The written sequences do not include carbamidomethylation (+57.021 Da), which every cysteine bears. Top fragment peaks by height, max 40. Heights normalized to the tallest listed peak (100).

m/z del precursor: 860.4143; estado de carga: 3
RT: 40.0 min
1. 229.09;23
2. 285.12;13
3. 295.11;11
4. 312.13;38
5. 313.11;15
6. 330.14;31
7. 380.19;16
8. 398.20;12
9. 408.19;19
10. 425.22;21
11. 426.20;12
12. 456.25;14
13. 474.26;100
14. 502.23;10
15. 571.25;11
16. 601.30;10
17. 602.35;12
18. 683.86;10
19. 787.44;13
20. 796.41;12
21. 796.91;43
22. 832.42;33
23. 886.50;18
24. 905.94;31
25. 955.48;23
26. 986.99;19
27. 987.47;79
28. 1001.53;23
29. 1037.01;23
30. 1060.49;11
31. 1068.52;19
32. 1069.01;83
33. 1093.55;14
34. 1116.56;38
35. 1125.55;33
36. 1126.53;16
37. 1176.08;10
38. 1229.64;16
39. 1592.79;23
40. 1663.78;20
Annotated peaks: 474.26 y4, 602.35 y5 +K, 787.44 y7 +NA, 886.50 y8 +V, 1001.53 y9 +D, 1116.56 y10 +N(deam), 1229.64 y11 +L, 683.86 y12²⁺ +H, 1592.79 y14 +PE, 796.91 y14²⁺, 832.42 y15²⁺ +A, 905.94 y16²⁺ +M(ox), 987.47 y17²⁺ +Y, 1069.01 y18²⁺ +Y, 1125.55 y19²⁺ +L, 1176.08 y20²⁺ +T, 229.09 b3 +NGG, 330.14 b4 +T, 456.25 y4-H2O, 955.48 y17-CH4SO²⁺, 1037.01 y18-CH4SO²⁺, 1060.49 y18-NH3²⁺, 1093.55 y19-CH4SO²⁺, 312.13 b4-H2O, 313.11 b4-NH3, 425.22 b5-H2O, 426.20 b5-NH3, 380.19 internal EHL
Peptide call: NGGTLYYM(ox)APEHLN(deam)DVNAKPTEK (99%)
Mods: oxidation on M8 and deamidation on N14; Chemical formula: C112H171N29O39S; Monoisotopic mass: 2578.2010 Da; Bonds covered: 15 of 22; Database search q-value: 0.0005; Protein's organism: Homo sapiens; Neutral mass: 2578.221 Da; Stretches of unproven order: N1-G3, P10-E11, N17-A18, P20-K23

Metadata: The sample analysed here came from Homo sapiens. The sample: strain: HEK293T; material: cells; genotype: overexpression of Flag-tagged human RIPK1; treatment: anti-Flag pull-down of Flag-RIPK1; extract: anti-Flag immunoprecipitate, in-gel tryptic digest. The sample was digested using trypsin. Instrument: Orbitrap Fusion, HCD.